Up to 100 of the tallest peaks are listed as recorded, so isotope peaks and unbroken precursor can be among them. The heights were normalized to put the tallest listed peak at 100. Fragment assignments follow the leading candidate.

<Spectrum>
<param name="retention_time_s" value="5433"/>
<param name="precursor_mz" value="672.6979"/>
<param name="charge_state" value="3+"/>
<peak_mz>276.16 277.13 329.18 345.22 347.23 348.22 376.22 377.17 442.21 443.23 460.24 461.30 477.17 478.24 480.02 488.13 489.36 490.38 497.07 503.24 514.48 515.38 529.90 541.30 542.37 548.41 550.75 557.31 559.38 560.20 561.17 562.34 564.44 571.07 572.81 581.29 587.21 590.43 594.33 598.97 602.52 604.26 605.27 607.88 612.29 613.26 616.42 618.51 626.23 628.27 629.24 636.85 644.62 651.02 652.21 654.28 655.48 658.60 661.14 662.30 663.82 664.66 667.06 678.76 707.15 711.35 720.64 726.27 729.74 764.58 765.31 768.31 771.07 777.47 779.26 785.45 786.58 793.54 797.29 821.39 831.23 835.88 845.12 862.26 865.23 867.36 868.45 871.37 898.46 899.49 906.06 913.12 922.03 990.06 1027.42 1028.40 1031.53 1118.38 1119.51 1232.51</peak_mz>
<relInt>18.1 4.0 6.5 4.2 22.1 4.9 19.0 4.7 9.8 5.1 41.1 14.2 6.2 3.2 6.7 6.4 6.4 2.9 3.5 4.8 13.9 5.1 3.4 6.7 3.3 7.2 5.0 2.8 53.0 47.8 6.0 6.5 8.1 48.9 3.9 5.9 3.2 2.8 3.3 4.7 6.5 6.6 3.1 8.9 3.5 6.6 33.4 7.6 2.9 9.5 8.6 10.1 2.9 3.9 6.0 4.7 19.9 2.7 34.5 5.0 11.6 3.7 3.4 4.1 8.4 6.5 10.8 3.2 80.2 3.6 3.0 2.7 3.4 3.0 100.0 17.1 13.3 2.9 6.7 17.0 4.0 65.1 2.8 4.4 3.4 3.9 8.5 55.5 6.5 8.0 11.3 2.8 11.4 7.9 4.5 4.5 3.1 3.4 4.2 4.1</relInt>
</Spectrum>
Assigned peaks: y2 at 276.16 | y3 at 347.23 | y4 at 460.24 | y5 at 559.38 | y7 at 785.45 | y9++ at 529.90 | b1 at 345.22 | b2 at 442.21 | b3 at 628.27 | b7 at 1118.38 | b8++ at 616.42 | b10++ at 729.74 | b11++ at 779.26 | b12++ at 835.88 | b13++ at 871.37 | y3-H2O at 329.18 | y5-H2O at 541.30 | y6-NH3 at 655.48 | b4-H2O at 711.35 | b9-H2O++ at 663.82 | b10-H2O++ at 720.64 | y4 isotope at 461.30
Assignment: [+229.1629]-DPWTDNC[+57.0215]LLLVIATR
Confidence in the match: 0.99
Mods: a TMT 6/10/11-plex tag on the N-terminus and carbamidomethylation on C7
Chemical formula: C87[13C]4H147N22[15N]O26S
Mass error: +0.3 ppm
Bond coverage: 10 of 14
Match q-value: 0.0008
Protein match: Biotin--protein ligase (HLCS, P50747)
Protein's organism: Homo sapiens
Measured neutral mass: 2015.072 Da
Order not fixed by the main ion series: T4-N6, T14-R15

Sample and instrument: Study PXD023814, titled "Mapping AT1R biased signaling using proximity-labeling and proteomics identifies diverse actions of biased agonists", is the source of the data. Source organism: Homo sapiens. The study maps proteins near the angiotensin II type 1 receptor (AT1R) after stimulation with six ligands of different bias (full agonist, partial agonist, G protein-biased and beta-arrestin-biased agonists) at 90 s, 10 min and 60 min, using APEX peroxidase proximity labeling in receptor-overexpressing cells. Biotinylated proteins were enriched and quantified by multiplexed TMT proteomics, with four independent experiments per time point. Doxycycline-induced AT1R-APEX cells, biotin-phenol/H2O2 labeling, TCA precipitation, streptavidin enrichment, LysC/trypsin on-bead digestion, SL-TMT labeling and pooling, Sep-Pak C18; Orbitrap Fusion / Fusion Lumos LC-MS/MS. Recorded for this sample: material: cells (streptavidin-enriched proximity-labeled proteins); genotype: doxycycline-inducible AT1R-APEX overexpression; extract: biotin-streptavidin enrichment; method: TMT multiplexed labeling, Orbitrap. Digestion was done with trypsin. The data were collected using CID fragmentation. The fragment scans are low resolution (about ±0.5 m/z).